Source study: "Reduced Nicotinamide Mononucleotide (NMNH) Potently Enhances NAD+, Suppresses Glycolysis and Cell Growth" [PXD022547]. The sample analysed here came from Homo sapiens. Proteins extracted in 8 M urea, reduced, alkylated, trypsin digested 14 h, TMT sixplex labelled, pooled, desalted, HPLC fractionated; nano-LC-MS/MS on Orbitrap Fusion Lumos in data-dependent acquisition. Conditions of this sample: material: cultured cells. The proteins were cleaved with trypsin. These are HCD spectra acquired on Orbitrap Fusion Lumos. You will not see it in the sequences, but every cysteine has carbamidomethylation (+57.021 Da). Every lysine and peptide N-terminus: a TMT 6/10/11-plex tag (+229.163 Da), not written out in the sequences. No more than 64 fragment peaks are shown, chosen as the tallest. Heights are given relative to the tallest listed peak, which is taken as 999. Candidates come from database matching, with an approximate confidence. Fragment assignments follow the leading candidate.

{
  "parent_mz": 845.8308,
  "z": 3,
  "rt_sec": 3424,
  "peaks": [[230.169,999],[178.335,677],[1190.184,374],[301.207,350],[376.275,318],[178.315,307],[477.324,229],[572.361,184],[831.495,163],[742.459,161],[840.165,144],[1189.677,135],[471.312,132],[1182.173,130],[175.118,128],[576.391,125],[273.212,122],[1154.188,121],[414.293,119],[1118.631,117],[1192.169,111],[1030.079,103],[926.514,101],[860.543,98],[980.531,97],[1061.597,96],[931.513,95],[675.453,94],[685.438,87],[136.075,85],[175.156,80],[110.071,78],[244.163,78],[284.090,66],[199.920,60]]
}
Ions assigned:
y1	376.275
y2	477.324
y3	576.391
y4	675.453
y6	860.543
y16^2	1061.597
b1	301.207
b2	414.293
b3	471.312
b4	572.361
b5	685.438
b6	742.459
b16^2	1030.079
a1	273.212
prec-NH3^3	840.165
whole tag	230.169
What it could be:
- ALGTLGMTTNEKGQVVTK [99%]
Calculated monoisotopic mass: 2534.4710 Da
Precursor error: -0.2 ppm
Matched intensity: 53%
Bonds covered: 11 of 17
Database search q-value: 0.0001
From protein: E3 ubiquitin-protein ligase UBR4 (UBR4, Q5T4S7)
Location: 4803-4820
Species: Homo sapiens
Neutral mass: 2534.471 Da